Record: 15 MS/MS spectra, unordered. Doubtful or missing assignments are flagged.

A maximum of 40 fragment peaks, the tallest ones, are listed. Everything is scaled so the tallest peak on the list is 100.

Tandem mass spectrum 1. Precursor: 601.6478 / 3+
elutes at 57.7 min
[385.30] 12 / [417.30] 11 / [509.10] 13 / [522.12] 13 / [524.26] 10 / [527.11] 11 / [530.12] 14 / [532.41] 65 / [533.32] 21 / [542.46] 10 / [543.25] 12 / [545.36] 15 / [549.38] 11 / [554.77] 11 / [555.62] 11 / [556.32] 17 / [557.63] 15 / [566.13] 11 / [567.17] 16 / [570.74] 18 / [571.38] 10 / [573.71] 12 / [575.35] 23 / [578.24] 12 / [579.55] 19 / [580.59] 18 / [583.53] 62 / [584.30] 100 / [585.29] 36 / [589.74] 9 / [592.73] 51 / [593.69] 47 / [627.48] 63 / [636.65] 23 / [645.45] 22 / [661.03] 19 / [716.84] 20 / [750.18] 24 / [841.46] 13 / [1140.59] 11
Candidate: N(deam)GNPVTTGVSETIFLPR, 65% or NGN(deam)PVTTGVSETIFLPR, 20%
These differ only in where the modification sits.
Identified fragments (top candidate): y3 = 385.30 | y4 = 532.41 | y4 13C = 533.32 | a6 = 556.32 | b6 = 584.30 | b6 13C = 585.29 | y5-H2O or b13-H2O^2 = 627.48 | b13^2 = 636.65 | y5 = 645.45 | y12^2 = 661.03 | b9 = 841.46 | b12-H2O = 1140.59

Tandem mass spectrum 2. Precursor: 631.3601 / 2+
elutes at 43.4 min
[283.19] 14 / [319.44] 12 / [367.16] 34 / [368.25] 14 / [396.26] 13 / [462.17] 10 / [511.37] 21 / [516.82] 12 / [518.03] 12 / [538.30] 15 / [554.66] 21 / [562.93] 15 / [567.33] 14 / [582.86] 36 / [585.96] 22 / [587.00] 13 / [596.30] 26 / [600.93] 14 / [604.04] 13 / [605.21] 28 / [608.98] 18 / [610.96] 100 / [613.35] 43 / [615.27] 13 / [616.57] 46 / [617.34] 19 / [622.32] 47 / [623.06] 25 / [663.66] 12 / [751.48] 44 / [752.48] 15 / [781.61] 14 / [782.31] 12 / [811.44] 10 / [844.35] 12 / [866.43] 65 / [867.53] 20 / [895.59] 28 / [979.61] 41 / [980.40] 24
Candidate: PGKIDTLGIYGK, 99%
Mods: none | Backbone bonds with an ion: 6 of 11 | Specificity: one end was not made by the enzyme
Identified fragments: b3 = 283.19 | y3 = 367.16 | b4 = 396.26 | b5 = 511.37 | y10^2 = 554.66 | y11^2 = 582.86 | precursor-H2O^2 = 622.32 | y7 = 751.48 | y7 13C = 752.48 | y8 = 866.43 | y8 13C = 867.53 | b9 = 895.59 | y9 = 979.61

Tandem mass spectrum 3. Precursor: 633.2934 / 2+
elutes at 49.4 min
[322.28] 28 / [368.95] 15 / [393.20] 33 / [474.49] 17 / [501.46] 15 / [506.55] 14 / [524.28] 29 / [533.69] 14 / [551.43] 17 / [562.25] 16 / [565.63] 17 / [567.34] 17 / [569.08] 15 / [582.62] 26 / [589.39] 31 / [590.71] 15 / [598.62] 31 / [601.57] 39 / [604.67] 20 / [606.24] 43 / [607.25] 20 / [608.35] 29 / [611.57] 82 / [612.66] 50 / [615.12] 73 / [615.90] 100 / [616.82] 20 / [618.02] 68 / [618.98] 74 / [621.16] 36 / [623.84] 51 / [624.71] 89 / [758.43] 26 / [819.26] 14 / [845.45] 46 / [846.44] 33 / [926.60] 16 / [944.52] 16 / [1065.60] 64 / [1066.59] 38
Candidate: SIGYSFSSDFR, 99%
Mods: none | Backbone bonds with an ion: 5 of 10 | Specificity: one end was not made by the enzyme
Identified fragments: y2 = 322.28 | y4 = 524.28 | precursor-H2O^2 = 624.71 | y6 = 758.43 | y7 = 845.45 | b9 = 944.52 | y9 = 1065.60 | y9 13C = 1066.59

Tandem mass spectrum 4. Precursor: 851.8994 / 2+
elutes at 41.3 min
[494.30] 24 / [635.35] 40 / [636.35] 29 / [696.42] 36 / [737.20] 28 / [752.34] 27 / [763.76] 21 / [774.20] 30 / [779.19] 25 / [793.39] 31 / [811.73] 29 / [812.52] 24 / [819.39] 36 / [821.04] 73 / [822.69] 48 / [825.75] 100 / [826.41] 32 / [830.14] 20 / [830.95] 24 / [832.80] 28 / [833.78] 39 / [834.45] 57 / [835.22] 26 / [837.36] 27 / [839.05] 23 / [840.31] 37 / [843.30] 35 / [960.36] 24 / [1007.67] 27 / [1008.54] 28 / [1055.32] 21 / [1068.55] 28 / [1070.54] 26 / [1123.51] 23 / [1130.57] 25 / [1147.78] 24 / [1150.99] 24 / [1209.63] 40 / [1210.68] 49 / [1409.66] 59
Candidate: FKW(diox)SDC(cam)IVC(cam)NTLK, 40%
Identified fragments: b3 = 494.30 | y5 = 635.35 | b5 = 696.42 | precursor-H2O^2 = 843.30 | y8 = 1007.67 | b8 = 1068.55 | y10 = 1209.63

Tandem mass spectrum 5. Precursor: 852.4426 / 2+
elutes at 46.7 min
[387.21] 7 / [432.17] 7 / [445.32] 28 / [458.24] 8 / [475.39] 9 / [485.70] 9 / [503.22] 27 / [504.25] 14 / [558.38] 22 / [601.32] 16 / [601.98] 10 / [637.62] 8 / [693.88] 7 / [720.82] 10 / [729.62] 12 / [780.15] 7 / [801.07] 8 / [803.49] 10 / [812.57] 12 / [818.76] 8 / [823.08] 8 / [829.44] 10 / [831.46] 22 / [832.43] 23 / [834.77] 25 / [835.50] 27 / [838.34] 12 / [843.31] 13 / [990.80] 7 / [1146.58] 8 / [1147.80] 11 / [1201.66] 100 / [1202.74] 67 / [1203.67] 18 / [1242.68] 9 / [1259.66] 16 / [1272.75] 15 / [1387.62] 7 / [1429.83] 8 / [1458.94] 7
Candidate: VFANAPDSAC(pam)VIGLQK, 70%
Identified fragments: b4 = 432.17 | y4 = 445.32 | a5 = 475.39 | b5 = 503.22 | y5 = 558.38 | y11^2 = 601.32 | y13^2 = 693.88 | y14^2 = 729.62 | y7 = 831.46 | precursor-H2O^2 = 843.31 | b11 = 1146.58 | y11 = 1201.66 | y11 13C = 1202.74 | b12-NH3 = 1242.68 | b12 = 1259.66 | y12 = 1272.75 | b14 = 1429.83

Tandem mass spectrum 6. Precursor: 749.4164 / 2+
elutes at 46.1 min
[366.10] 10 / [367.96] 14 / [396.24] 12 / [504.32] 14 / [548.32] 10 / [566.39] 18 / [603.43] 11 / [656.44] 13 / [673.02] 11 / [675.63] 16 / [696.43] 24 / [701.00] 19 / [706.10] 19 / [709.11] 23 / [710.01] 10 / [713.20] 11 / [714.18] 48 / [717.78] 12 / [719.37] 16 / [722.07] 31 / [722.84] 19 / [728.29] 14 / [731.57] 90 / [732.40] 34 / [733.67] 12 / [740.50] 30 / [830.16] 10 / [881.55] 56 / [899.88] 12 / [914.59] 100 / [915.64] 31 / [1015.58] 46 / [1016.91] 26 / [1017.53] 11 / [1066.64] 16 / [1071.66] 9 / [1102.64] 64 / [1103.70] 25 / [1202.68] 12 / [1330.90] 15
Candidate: APQVSTPTLVE(me)VSR, 35% or APQVSTPTLVEVSR(me), 5%
These differ only in where the modification sits.
Identified fragments (top candidate): b4 = 396.24 | y4 = 504.32 | b6-H2O = 566.39 | y5 = 603.43 | y13^2 = 714.18 | precursor-H2O^2 = 740.50 | y8 = 914.59 | y8 13C = 915.64 | y9 = 1015.58 | y10 = 1102.64 | y10 13C = 1103.70

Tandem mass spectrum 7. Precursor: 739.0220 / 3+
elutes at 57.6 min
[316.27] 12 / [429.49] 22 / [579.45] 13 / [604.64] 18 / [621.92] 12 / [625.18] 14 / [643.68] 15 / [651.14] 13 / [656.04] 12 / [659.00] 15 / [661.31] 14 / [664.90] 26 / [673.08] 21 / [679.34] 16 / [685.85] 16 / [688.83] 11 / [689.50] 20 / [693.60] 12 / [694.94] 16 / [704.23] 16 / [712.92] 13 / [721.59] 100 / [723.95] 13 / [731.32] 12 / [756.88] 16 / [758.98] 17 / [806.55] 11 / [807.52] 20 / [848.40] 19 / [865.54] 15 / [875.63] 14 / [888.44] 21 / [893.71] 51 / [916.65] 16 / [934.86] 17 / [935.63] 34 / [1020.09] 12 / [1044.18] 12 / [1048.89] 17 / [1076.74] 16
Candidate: unknown

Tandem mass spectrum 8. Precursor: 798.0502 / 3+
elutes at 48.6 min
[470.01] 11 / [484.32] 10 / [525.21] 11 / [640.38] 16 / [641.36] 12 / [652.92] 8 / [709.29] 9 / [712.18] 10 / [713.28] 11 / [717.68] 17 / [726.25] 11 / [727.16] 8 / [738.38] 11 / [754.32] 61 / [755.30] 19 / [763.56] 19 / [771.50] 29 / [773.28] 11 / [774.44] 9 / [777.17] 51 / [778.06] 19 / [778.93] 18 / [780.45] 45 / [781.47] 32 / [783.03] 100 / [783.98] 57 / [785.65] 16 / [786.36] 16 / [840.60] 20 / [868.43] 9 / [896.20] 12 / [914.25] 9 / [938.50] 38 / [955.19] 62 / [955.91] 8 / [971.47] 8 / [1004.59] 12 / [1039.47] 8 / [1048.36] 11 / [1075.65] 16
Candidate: LEAAVTQAEQQGEVALNDARC(triox)K, 35%
Identified fragments: y8^2 = 470.01 | b5 = 484.32 | y4 = 525.21 | y5 = 640.38 | b7 = 713.28 | y20^3 = 717.68 | y6 = 754.32 | y6 13C = 755.30 | b15^2 = 763.56 | y15^2 = 840.60 | y8 = 938.50 | y17^2 = 955.19 | y18^2 = 1004.59 | b20^2 = 1048.36 | y20^2 = 1075.65

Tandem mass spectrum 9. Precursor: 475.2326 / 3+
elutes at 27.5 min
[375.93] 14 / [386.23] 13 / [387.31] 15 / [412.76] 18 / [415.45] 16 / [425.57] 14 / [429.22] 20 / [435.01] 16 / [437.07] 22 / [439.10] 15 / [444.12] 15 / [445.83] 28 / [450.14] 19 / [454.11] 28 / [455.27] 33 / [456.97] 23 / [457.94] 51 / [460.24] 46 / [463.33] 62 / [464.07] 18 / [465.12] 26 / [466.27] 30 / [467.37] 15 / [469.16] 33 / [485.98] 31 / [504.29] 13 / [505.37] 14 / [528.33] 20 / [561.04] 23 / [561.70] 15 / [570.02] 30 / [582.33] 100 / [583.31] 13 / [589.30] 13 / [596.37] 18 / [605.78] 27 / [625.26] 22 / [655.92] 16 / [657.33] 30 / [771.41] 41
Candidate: LTAEIENAKC(triox)QR, 85%
Mods: trioxidation on C10 | Backbone bonds with an ion: 10 of 11
Identified fragments: b7^2 = 386.23 | y3 = 454.11 | precursor-H2O^3 = 469.16 | b9^2 = 485.98 | y8^2 = 505.37 | b5 = 528.33 | y9^2 = 570.02 | y4 = 582.33 | y4 13C = 583.31 | y10^2 = 605.78 | b11^2 = 625.26 | y11^2 = 655.92 | b6 = 657.33 | b7 = 771.41

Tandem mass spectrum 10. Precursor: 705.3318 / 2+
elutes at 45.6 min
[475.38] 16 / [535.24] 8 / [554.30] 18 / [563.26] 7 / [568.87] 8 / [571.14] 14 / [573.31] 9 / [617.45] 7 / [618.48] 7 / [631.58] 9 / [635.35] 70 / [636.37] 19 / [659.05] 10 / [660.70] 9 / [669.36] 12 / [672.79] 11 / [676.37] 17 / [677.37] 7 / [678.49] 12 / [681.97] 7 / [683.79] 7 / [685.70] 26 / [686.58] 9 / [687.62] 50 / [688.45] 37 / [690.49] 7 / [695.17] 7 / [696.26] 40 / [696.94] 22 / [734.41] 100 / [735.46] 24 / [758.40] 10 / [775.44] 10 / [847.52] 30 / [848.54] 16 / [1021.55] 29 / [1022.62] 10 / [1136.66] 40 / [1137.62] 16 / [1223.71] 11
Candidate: WSDC(pam)IVC(cam)NTLK, 90%
Mods: propionamide on C4 and carbamidomethylation on C7 | Backbone bonds with an ion: 7 of 10
Identified fragments: y4 = 475.38 | a4 = 535.24 | b4 = 563.26 | y9^2 = 568.87 | y5-H2O = 617.45 | y5 = 635.35 | y5 13C = 636.37 | b5 = 676.37 | b5 13C = 677.37 | precursor-H2O^2 = 696.26 | y6 = 734.41 | y6 13C = 735.46 | b6 = 775.44 | y7 = 847.52 | y7 13C = 848.54 | y8 = 1021.55 | y8 13C = 1022.62 | y9 = 1136.66 | y9 13C = 1137.62 | y10 = 1223.71

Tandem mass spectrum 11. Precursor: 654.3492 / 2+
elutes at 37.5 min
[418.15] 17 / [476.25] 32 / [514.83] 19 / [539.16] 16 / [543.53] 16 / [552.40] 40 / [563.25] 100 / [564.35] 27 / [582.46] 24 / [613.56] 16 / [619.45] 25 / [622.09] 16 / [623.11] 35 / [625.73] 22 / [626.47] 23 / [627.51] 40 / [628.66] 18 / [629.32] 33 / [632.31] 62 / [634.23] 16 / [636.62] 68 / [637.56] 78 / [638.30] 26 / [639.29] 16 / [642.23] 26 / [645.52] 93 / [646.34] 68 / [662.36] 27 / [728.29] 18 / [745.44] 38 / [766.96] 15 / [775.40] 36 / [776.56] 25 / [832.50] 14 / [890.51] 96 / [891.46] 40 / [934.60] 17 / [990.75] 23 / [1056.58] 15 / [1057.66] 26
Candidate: GFNVDLVSGK(cam)SK, 70%
Identified fragments: b4 = 418.15 | y4 = 476.25 | y10^2 = 552.40 | y5 = 563.25 | y5 13C = 564.35 | y11^2 = 625.73 | b6-NH3 = 629.32 | precursor-H2O^2 = 645.52 | y6 = 662.36 | b7-NH3 = 728.29 | b7 = 745.44 | y7 = 775.40 | b8 = 832.50 | y8 = 890.51 | y8 13C = 891.46 | b10-H2O = 1056.58

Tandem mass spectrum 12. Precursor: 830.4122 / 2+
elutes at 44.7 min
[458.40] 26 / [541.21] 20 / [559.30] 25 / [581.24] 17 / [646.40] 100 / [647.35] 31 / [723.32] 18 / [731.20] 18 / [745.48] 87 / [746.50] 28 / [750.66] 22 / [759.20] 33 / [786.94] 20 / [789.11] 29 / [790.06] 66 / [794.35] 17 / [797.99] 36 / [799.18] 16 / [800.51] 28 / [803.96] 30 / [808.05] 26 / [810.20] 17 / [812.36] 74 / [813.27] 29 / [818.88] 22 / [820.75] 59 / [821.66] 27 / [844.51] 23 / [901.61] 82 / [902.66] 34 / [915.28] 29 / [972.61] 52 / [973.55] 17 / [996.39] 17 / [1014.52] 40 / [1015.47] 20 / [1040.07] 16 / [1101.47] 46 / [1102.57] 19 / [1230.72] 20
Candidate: N(deam)GQEEEAGVVSTGLIR, 80% or NGQ(deam)EEEAGVVSTGLIR, 15%
These differ only in where the modification sits.
Identified fragments (top candidate): y4 = 458.40 | b5-H2O = 541.21 | y5 or b5 = 559.30 | y6 = 646.40 | y6 13C = 647.35 | a7 = 731.20 | y7 = 745.48 | y7 13C = 746.50 | b7 = 759.20 | y8 = 844.51 | y9 = 901.61 | y9 13C = 902.66 | b9 = 915.28 | y10 = 972.61 | y10 13C = 973.55 | b10-H2O = 996.39 | b10 = 1014.52 | b10 13C = 1015.47 | b11 or y11 = 1101.47 | y12 = 1230.72

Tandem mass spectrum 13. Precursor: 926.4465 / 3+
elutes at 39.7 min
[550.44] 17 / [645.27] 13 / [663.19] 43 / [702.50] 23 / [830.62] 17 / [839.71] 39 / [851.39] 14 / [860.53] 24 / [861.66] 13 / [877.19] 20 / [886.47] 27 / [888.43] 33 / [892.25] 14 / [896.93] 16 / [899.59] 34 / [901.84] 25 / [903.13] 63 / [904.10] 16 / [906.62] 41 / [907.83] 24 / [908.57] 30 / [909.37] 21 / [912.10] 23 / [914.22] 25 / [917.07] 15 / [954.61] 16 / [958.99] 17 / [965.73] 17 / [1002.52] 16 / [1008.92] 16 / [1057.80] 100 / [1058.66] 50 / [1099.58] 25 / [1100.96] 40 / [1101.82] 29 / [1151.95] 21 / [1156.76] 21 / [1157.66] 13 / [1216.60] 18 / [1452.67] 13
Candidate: SEEETSPLVTHQNPAGPAASAPELESK as its M+1 isotope, 90%
Mods: none | Backbone bonds with an ion: 11 of 26
Identified fragments: y11^2 = 550.44 | b6-H2O = 645.27 | y14^2 or b6 = 663.19 | y6 = 702.50 | b16-H2O^2 = 830.62 | b16^2 = 839.71 | y8 = 860.53 | y8 13C = 861.66 | y18^2 = 903.13 | b9-H2O = 954.61 | b19^2 = 958.99 | y10 or b20^2 = 1002.52 | y20^2 = 1008.92 | y21^2 = 1057.80 | y11 = 1099.58 | y22^2 = 1100.96 | y23^2 = 1151.95 | y12 = 1156.76 | y12 13C = 1157.66 | y24^2 = 1216.60 | b13 = 1452.67

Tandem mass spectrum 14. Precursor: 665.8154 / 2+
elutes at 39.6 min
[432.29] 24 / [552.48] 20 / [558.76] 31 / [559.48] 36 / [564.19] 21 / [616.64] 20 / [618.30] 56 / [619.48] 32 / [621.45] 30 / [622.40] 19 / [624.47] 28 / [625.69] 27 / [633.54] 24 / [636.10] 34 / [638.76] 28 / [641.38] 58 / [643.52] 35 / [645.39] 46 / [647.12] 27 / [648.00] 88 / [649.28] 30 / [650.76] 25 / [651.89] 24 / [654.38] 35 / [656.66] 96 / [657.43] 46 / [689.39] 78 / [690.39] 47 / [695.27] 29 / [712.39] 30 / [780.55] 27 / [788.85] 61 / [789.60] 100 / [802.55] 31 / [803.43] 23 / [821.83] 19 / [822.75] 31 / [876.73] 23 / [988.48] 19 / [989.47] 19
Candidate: NVQDAIADAEQ(deam)R, 20% or N(deam)VQDAIADAEQR, 10%
These differ only in where the modification sits.
Identified fragments (top candidate): y10^2 = 559.48 | b6-NH3 = 624.47 | b6 = 641.38 | precursor-H2O^2 = 656.66 | y6 = 690.39 | b7-NH3 = 695.27 | b7 = 712.39

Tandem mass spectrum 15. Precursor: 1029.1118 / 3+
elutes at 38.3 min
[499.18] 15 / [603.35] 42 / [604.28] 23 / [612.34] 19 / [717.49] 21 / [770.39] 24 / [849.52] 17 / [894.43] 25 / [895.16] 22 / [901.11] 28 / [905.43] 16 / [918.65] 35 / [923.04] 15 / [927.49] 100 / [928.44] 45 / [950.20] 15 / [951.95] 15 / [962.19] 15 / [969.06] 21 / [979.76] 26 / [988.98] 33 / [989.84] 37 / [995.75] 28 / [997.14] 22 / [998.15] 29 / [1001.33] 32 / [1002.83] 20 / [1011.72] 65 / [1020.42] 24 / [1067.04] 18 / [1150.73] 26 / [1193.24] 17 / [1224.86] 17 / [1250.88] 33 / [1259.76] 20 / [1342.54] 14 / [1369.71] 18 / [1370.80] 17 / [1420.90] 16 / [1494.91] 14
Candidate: unidentified

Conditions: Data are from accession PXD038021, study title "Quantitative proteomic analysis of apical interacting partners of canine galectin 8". Sample species: Canis lupus familiaris. Experimental condition: treatment: GST-galectin 8 pull-down; extract: apical biotinylation and two-step affinity purification. Proteins were proteolysed with trypsin. Instrument: LTQ Orbitrap Elite; fragmentation: CID. Fragments were measured at unit resolution, so match them within 0.5 m/z.